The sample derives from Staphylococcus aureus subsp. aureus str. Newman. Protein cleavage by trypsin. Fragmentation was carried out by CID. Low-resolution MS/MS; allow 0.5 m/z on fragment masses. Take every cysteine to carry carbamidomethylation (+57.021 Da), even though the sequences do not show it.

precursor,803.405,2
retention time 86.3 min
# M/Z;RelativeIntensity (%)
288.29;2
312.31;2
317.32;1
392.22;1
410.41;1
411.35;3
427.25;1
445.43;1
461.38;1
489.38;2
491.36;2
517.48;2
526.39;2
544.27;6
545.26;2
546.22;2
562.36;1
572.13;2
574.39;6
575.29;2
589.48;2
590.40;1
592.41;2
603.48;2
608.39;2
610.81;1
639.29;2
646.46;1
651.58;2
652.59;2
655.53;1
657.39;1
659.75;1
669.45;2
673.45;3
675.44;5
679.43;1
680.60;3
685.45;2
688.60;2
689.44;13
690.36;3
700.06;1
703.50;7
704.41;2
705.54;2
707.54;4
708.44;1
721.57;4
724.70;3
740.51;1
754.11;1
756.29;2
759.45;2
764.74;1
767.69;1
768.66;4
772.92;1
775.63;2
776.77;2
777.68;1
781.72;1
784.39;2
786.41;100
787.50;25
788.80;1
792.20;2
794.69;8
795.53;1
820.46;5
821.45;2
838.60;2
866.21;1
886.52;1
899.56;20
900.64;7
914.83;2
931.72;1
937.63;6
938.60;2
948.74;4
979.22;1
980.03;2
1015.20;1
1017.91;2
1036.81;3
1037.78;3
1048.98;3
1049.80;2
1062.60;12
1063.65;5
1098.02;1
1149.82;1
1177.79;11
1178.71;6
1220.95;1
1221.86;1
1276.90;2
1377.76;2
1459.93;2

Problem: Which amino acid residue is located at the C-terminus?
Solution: K (lysine).

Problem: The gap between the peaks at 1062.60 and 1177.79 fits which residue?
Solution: The step is 115.19; aspartate (D) has residue mass 115.03 and matches it.

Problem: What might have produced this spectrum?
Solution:
#1 VETVDYLPGDEAGIK (near certain, 99%)

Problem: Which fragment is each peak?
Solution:
689.44,y7
786.41,y8
899.56,y9
1062.60,y10
1177.79,y11
1377.76,y13
544.27,b5
707.54,b6
820.46,b7
411.35,b4-H2O
526.39,b5-H2O
794.69,parent-H2O²⁺
545.26,b5 13C
708.44,b6 13C
787.50,y8 13C
821.45,b7 13C
900.64,y9 13C
1063.65,y10 13C
1178.71,y11 13C

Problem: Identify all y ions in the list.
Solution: y7, y8, y9, y10, y11 and y13.

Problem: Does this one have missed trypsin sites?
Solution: None.

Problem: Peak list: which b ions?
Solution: b5, b6 and b7.